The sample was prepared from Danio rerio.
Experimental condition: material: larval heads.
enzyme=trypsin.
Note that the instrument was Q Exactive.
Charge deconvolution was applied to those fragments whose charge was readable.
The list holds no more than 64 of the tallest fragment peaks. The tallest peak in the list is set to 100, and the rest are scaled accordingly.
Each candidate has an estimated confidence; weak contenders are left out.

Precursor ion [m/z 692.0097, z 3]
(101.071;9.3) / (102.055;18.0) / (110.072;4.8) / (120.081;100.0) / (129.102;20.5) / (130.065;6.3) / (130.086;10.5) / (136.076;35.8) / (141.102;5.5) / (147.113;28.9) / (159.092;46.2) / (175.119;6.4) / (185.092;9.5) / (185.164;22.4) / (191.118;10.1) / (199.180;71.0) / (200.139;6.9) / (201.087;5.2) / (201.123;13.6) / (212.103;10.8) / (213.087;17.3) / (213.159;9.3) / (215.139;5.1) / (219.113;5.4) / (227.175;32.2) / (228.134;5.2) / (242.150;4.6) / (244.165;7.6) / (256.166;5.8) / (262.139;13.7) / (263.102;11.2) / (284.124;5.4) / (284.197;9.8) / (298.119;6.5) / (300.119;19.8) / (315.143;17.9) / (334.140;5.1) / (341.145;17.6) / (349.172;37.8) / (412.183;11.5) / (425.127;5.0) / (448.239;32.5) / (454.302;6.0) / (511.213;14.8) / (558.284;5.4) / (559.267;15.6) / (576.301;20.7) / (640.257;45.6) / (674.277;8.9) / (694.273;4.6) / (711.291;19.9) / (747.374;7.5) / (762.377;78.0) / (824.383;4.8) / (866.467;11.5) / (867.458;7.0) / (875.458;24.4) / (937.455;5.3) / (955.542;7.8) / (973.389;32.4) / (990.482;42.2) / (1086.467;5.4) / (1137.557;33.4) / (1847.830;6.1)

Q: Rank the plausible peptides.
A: LLPDSPNEAFDIWQVSDK
Posterior probability: 99%

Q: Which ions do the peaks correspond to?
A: 101.07 = imm(Q) | 102.06 = imm(E) | 120.08 = imm(F) | 129.10 = y1-18 | 130.09 = y1-17 | 147.11 = y1 | 159.09 = imm(W) | 185.09 = SP internal | 191.12 = AF-28 internal | 199.18 = a2 | 200.14 = QV-28 internal | 201.09 = EA internal | 212.10 = PN internal | 213.09 = PD internal | 219.11 = AF internal | 227.18 = b2 | 228.13 = QV internal | 262.14 = y2 | 263.10 = FD internal | 300.12 = PDS internal | 315.14 = WQ internal | 334.14 = AFD internal | 341.15 = PNE internal | 349.17 = y3 | 412.18 = PNEA internal | 448.24 = y4 | 511.21 = PDSPN internal | 558.28 = y5-18 | 559.27 = y5-17 | 576.30 = y5 | 640.26 = PDSPNE internal | 674.28 = PNEAFD internal | 762.38 = y6 | 875.46 = y7 | 937.46 = b9 | 990.48 = y8 | 1137.56 = y9 | 1847.83 = y16

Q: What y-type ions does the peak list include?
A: y1, y2, y3, y4, y5, y6, y7, y8, y9 and y16.

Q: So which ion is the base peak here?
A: m/z: 120.081 | Ion: imm(F) | Description: the immonium ion of phenylalanine